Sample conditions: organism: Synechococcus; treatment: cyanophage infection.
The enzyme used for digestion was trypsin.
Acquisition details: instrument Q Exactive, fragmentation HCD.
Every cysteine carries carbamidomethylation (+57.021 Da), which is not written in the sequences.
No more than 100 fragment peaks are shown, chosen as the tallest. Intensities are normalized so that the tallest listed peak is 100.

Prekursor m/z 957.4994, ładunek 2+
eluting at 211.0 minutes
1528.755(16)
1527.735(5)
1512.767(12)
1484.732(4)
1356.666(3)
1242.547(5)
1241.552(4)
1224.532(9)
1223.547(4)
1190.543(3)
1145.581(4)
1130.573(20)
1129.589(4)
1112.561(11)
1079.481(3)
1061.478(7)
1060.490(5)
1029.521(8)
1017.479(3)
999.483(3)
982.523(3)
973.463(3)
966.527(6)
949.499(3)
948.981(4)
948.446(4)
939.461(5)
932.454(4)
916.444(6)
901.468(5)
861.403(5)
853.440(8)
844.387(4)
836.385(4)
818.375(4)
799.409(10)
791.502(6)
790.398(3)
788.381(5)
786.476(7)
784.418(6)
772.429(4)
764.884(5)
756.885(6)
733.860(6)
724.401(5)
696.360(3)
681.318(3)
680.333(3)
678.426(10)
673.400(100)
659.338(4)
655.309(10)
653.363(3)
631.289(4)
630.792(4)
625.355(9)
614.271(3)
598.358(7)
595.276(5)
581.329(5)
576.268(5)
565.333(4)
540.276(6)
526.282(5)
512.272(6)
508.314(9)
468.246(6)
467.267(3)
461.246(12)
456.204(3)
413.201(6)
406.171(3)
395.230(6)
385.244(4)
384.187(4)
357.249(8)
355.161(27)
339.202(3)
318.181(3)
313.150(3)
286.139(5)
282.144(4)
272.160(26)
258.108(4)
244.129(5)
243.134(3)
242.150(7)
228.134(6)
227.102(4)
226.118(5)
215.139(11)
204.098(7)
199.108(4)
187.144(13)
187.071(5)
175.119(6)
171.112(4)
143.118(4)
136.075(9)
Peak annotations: 204.10 [y2+], 784.42 [y7+], 413.20 [b4+], 526.28 [b5+], 625.36 [b6+], 772.43 [b7+], 901.47 [b8+], 1029.52 [b9+], 1130.57 [b10+], 1356.67 [b12+], 1484.73 [b13+], 187.07 [y2-NH3+], 1112.56 [b10-H2O+], 948.98 [precursor-NH3++]
Hits:
1. IPSDIVFEQTPEQLLNA | 90%
Mods: none
Molecular formula: C86H136N20O29
Calculated monoisotopic mass: 1912.9782 Da
Precursor error: +3.2 ppm
Explained intensity: 14%
Cleavages seen: 10 of 16
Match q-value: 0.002
Precursor neutral mass: 1912.984 Da
Peptide ends: one end was not made by the enzyme